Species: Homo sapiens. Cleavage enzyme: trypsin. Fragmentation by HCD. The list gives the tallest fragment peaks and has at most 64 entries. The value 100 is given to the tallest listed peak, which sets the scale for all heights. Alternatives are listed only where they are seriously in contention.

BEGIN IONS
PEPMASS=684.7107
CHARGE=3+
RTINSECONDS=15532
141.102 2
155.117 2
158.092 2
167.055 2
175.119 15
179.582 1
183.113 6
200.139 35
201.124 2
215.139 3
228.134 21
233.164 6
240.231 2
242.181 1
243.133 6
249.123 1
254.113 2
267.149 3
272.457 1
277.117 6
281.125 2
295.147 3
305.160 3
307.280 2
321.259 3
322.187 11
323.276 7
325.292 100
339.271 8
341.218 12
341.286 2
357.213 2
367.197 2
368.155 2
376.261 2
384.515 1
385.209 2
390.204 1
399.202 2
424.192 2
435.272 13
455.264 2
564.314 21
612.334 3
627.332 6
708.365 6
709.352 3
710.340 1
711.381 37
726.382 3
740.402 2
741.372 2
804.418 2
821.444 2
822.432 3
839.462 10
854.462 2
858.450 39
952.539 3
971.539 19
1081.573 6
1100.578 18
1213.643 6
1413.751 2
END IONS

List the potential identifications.
NLINPSSLLELFFELFR (almost certain, 99%)

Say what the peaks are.
  175.119 y1
  322.187 y2
  435.272 y3
  564.314 y4
  711.381 y5
  858.450 y6
  971.539 y7
  1100.578 y8
  228.134 b2
  341.218 b3
  455.264 b4
  726.382 b7
  839.462 b8
  952.539 b9
  158.092 y1-NH3
  305.160 y2-NH3
  708.365 b7-H2O
  709.352 b7-NH3
  821.444 b8-H2O
  822.432 b8-NH3
  200.139 a2
  183.113 int. SL-H2O
  201.124 int. SL
  215.139 int. LE-CO
  243.133 int. LE
  249.123 int. FE-CO
  277.117 int. FE
  385.209 int. PSSL
  390.204 int. ELF
  627.332 int. PSSLLE